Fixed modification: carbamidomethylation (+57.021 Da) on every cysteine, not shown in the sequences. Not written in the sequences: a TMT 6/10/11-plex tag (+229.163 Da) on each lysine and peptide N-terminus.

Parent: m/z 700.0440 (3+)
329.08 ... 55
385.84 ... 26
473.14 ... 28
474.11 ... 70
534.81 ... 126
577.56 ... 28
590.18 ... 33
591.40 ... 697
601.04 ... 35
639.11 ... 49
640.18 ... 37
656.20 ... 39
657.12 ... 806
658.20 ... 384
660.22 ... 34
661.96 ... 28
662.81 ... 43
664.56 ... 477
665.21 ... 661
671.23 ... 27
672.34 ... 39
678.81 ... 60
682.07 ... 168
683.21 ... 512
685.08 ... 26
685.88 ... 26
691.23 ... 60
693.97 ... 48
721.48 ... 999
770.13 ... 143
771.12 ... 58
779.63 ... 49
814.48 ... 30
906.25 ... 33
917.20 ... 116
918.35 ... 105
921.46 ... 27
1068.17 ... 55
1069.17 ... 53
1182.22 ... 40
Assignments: 329.08 y6^2, 534.81 b7^2, 590.18 b3, 591.40 b8^2, 639.11 y6-H2O, 657.12 y6, 658.20 y6+i, 665.21 b9^2, 693.97 prec-H2O^3, 721.48 b10^2, 770.13 y7, 771.12 y7+i, 917.20 y8, 1068.17 b7
Assignment: NVFSDEFIFLPGNTLR
Chance of being right: 90%
PTMs: only the fixed ones
Molecular formula: C95[13C]4H149N22[15N]O27
Mass error: +0.2 ppm
Explained intensity: 67%
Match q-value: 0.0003
Source protein: Dihydroxyacetone phosphate acyltransferase (Gnpat, P98192)
Organism: Mus musculus
Observed mass: 2097.110 Da

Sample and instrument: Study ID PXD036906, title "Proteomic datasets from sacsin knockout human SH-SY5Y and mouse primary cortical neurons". Sampled organism(s): Mus musculus. Digestion of the proteins employed trypsin. Dissociation method: CID. Low-resolution MS/MS; allow 0.5 m/z on fragment masses.